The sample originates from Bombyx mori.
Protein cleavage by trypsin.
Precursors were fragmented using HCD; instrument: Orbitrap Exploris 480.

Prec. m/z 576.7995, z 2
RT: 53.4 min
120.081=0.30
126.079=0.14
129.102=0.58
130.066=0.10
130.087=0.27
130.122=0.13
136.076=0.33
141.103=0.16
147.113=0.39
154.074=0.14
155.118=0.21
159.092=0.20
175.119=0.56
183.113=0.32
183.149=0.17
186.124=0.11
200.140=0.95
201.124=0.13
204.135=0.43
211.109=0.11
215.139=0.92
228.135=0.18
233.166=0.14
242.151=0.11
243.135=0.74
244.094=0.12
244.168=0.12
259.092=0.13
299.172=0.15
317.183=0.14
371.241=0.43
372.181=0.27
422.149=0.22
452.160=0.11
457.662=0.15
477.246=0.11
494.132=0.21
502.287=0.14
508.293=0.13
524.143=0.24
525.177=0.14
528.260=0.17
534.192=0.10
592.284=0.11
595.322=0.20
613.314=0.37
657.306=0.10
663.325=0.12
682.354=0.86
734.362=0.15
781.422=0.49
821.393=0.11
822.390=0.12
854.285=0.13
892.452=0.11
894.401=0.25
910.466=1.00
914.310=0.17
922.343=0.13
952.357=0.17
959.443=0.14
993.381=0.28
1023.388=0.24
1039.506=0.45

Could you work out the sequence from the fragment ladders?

The neutral mass is 1151.584 Da for the 2+ precursor at m/z 576.7995.

y ions read from the C-terminal end; the starting point is water plus a proton (19.018):
y1 175.119: +156.101 = R
y? 508.293: +333.174 = a gap that this step does not resolve
y? 595.322: +87.029 = S
y? 682.354: +87.032 = S
y? 781.422: +99.068 = V
y? 910.466: +129.044 = E
y? 1039.506: +129.040 = E
Remaining mass between the last y ion and MH+: 113.09 = L/I

The b ions, taken from the N-terminus, build up from a proton (1.007):
b2 243.135: +242.128 = a gap consistent with E + L/I, or K + N
b3 372.181: +129.046 = E

Result: LEEVSS[gap 333.174]R, incomplete where a mass is shown. Read L as L or I.

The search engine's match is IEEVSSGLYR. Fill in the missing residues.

333.174 Da is GLY, whose residues add up to 333.169.
Whole peptide: calculated 1151.582 Da, measured 1151.584.

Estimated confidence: 0.99
Peaks accounted for:
ion	m/z
y8	910.466
a2	215.139
y6	682.354
b2	243.135
y1	175.119
y7	781.422
y9	1039.506
immonium Y	136.076
b3	372.181
y5	595.322
y4	508.293
y8-18	892.452